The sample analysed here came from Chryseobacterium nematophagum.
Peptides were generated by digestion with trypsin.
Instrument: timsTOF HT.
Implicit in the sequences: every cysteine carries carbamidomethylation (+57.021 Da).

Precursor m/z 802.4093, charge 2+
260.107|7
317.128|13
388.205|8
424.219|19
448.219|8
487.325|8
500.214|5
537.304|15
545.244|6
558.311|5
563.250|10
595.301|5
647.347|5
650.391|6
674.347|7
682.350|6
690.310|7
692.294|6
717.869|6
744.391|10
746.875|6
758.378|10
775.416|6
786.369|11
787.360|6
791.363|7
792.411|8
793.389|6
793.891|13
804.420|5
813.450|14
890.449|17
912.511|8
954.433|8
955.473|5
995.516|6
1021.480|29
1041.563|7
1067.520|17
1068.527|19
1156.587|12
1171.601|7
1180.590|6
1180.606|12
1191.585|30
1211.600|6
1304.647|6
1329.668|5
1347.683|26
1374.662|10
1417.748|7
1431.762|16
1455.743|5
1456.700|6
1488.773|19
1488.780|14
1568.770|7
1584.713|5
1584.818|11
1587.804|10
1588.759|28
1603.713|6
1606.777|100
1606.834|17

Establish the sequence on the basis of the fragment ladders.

Precursor neutral mass is 1602.804 Da (m/z 802.4093, charge state 2+).

y series, C-terminal end first, starting from the mass of water plus a proton (19.018):
y(n) 424.219: +405.201 = a gap, not read here
y(n) 537.304: +113.085 = L/I
y(n) 650.391: +113.087 = L/I
y(n) 813.450: +163.059 = Y
y(n) 912.511: +99.061 = V
y(n) 1041.563: +129.052 = E
y(n) 1156.587: +115.024 = D
y(n) 1431.762: +275.175 = a gap that could be F + K
y(n) 1488.773: +57.011 = G
Last y -> MH+ (whole peptide): 115.04 = D

The b-ion series, read from the N-terminus, with a start of 1.007 (one proton):
b(n) 448.219: +447.212 = a gap, not read here
b(n) 563.250: +115.031 = D
b(n) 692.294: +129.044 = E
b(n) 791.363: +99.069 = V
b(n) 954.433: +163.070 = Y
b(n) 1067.520: +113.087 = L/I
b(n) 1180.590: +113.070 = L/I
From the final b ion to the full peptide (MH+, water subtracted): 405.21 = a gap, not read here

What the steps support is DG<gap 275.175>DEVYLL<gap 405.201>; they leave the rest open. L = Leu or Ile.

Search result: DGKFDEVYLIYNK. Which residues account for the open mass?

275.175: KF, 275.163 by calculation
405.201: YNK, 405.201 by calculation
The whole peptide comes to 1602.793 Da, against 1602.804 measured.

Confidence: 0.99
Annotation: [(424.219, "y3"), (448.219, "b4"), (537.304, "y4"), (545.244, "b5-H2O"), (563.250, "b5"), (650.391, "y5"), (692.294, "b6"), (791.363, "b7"), (793.389, "precursor-H2O^2"), (793.891, "precursor-NH3^2"), (813.450, "y6"), (912.511, "y7"), (954.433, "b8"), (1041.563, "y8"), (1067.520, "b9"), (1068.527, "b9 13C"), (1156.587, "y9"), (1180.590, "b10"), (1431.762, "y11"), (1488.773, "y12")]